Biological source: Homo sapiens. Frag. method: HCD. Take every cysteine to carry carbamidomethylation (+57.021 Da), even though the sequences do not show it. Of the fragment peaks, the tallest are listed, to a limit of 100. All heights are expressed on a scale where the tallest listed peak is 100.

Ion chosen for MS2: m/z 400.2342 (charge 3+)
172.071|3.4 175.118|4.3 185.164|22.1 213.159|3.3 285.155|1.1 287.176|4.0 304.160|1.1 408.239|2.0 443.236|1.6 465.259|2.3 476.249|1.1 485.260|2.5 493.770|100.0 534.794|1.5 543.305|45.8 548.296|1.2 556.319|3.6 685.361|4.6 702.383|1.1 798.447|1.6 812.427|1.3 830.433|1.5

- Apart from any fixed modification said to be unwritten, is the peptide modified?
  The answer is no.

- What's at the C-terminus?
  Arginine (R)

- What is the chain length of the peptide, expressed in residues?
  10 amino acid residues.

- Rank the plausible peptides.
  LVGNLEIRER
Assignment confidence: 99%

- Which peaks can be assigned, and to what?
  175.12: y1 +R, 304.16: y2 +E, 287.18: y4++ +IR, 702.38: y5 +E, 408.24: y6++ +L, 465.26: y7++ +N, 493.77: y8++ +G, 543.31: y9++ +V, 213.16: b2 +LV, 443.24: y3-NH3, 556.32: y4-NH3, 685.36: y5-NH3, 798.45: y6-NH3, 485.26: y8-NH3++, 534.79: y9-NH3++, 185.16: a2, 172.07: internal GN, 285.16: internal GNL

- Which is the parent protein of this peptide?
  Cartilage intermediate layer protein 1 (CILP, O75339), residues 730 to 739.

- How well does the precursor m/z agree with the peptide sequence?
  Calculation gives m/z 400.2349, hence an error of -1.8 ppm.

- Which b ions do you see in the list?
  b2.